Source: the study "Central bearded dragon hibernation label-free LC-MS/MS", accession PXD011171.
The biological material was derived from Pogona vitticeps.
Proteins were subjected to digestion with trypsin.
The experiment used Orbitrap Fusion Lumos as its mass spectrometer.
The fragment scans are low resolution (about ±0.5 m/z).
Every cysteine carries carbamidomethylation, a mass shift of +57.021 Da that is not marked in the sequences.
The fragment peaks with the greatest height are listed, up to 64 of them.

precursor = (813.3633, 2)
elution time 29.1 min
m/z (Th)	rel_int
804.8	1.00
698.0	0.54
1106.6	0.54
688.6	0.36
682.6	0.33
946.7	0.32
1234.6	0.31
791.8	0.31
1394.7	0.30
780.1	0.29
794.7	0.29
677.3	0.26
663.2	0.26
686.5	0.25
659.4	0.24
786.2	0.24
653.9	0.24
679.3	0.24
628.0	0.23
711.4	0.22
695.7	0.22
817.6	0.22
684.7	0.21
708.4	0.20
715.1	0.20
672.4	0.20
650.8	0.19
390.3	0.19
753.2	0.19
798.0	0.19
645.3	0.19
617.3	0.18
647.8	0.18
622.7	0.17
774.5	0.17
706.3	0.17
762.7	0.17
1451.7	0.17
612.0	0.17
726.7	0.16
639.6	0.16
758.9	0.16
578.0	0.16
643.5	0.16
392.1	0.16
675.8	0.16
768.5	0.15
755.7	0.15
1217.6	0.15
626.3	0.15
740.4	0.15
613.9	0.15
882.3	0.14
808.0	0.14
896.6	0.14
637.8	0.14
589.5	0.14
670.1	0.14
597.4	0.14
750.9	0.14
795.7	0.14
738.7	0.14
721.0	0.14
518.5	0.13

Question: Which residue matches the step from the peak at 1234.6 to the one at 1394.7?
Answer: Gap 160.1: cysteine (C) with carbamidomethylation, residue mass 160.0.

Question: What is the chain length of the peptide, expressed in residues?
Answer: The peptide is 13 residues long.

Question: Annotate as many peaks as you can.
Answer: 390.3 -> y3 +SKR, 518.5 -> y4 +K, 688.6 -> y6 +GI, 817.6 -> y7 +E, 946.7 -> y8 +E, 1106.6 -> y9 +C, 1234.6 -> y10 +Q, 1394.7 -> y11 +C, 698.0 -> y11²⁺, 392.1 -> b3 +CAC, 1451.7 -> b12, 1217.6 -> y10-NH3, 663.2 -> b5-NH3, 804.8 -> precursor-H2O²⁺

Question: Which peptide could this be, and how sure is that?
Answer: CACQCEEGIKSKR (0.99)